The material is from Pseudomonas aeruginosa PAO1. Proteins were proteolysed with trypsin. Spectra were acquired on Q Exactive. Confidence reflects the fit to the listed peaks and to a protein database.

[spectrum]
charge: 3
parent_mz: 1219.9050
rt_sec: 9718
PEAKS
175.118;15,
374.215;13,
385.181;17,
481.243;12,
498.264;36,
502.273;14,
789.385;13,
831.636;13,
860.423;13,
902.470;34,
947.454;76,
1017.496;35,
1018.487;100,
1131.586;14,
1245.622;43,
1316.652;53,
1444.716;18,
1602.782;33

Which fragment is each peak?
175.118 y(1), 374.215 y(3), 385.181 b(4), 481.243 b(5)-NH3, 498.264 b(5), 502.273 y(4), 789.385 b(7), 860.423 y(7), 902.470 b(8), 947.454 y(8), 1017.496 b(9), 1018.487 y(9), 1131.586 y(10), 1245.622 y(11), 1316.652 y(12), 1444.716 y(13), 1602.782 y(15)

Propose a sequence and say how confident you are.
* AGQQLYQIDPATYEADYQSAQANLASTQEQAQR, very strong, 99%